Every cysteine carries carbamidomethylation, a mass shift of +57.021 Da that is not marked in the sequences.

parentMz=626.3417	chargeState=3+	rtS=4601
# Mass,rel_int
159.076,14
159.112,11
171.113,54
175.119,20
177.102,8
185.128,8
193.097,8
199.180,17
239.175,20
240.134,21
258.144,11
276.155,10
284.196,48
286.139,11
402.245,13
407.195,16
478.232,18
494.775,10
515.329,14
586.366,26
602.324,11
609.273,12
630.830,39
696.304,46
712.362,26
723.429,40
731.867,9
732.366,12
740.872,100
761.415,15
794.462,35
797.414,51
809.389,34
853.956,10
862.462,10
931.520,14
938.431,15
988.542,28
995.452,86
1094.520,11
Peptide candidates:
1) VAILGYGSQGHAHALNLR (almost certain)
Modified residues: none | Precursor error: -1.9 ppm | Explained intensity: 61% | Backbone bonds with an ion: 15 of 17 | Protein: Ketol-acid reductoisomerase (NADP(+)) (ilvC, Q5LTP7) | Location: 19-36 | Measured neutral mass: 1876.003 Da
Peak identities:
y14 2+	740.872
b2	171.113
y15 2+	797.414
b3	284.196
y6	723.429
y12 2+	630.830
y7	794.462
y9	988.542
y5	586.366
y13 2+	712.362
y1	175.119
b8	761.415
y8	931.520
y4	515.329
y3	402.245
y14-NH3 2+	732.366
y11 2+	602.324
y16 2+	853.956
y9 2+	494.775
y14-H2O 2+	731.867
internal AI	185.128
Likely also present: ASVGEISMAMEK, charge 2, m/z 626.80; its peaks: b2 159.076, b3 258.144, y2 276.155, y3 407.195, y4 478.232, y5 609.273, y6 696.304, y7 809.389, y8 938.431, y9 995.452, y10 1094.520

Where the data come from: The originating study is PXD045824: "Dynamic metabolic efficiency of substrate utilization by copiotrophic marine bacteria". The study's record names Alteromonas macleodii and Ruegeria pomeroyi DSS-3. Conditions of this sample: strain: DSS-3; material: cells; medium: acetate. Digestion protease: trypsin. Instrument = Orbitrap Fusion.